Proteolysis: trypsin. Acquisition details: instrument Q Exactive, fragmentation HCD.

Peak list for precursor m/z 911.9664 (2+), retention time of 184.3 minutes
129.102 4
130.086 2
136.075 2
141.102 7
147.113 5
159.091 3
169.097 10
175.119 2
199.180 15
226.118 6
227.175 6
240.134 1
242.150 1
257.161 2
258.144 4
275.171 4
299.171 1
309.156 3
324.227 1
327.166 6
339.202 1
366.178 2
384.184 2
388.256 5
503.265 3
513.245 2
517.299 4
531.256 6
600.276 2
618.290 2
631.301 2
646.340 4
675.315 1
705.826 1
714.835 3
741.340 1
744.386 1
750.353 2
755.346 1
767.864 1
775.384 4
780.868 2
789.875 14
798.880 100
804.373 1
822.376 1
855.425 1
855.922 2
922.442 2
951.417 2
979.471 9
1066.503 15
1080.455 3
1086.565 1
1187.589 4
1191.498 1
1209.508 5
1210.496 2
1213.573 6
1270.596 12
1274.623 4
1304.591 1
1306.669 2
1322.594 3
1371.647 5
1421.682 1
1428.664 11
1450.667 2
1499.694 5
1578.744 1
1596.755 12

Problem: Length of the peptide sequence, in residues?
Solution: 17 residues.

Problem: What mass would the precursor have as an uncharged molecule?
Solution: 1821.918 Da. Working: subtract the proton mass 1.00728 from the m/z, then multiply by 2.

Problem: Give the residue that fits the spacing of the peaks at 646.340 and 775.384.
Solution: The difference is 129.044, which corresponds to glutamate (E), residue mass 129.043.

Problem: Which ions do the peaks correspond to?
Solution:
147.11	y1 +K
275.17	y2 +Q
388.26	y3 +L
517.30	y4 +E
646.34	y5 +E
775.38	y6 +E
922.44	y7 +F
979.47	y8 +G
1066.50	y9 +S
1213.57	y10 +F
1270.60	y11 +G
1371.65	y12 +T
1428.66	y13 +G
714.84	y13²⁺
1499.69	y14 +A
750.35	y14²⁺
1596.76	y15 +P
798.88	y15²⁺
855.43	y16²⁺ +I
227.18	b2 +LI
324.23	b3 +P
129.10	y1-H2O
130.09	y1-NH3
257.16	y2-H2O
258.14	y2-NH3
705.83	y13-H2O²⁺
1578.74	y15-H2O
789.88	y15-H2O²⁺
199.18	a2
141.10	internal PA-CO
169.10	internal PA
226.12	internal PAG
242.15	internal LQ
327.17	internal PAGT
339.20	internal IPAG
384.18	internal PAGTG
531.26	internal PAGTGF
855.92	y16²⁺ iso1

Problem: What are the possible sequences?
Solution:
1) LIPAGTGFSGFEEELQK, 99%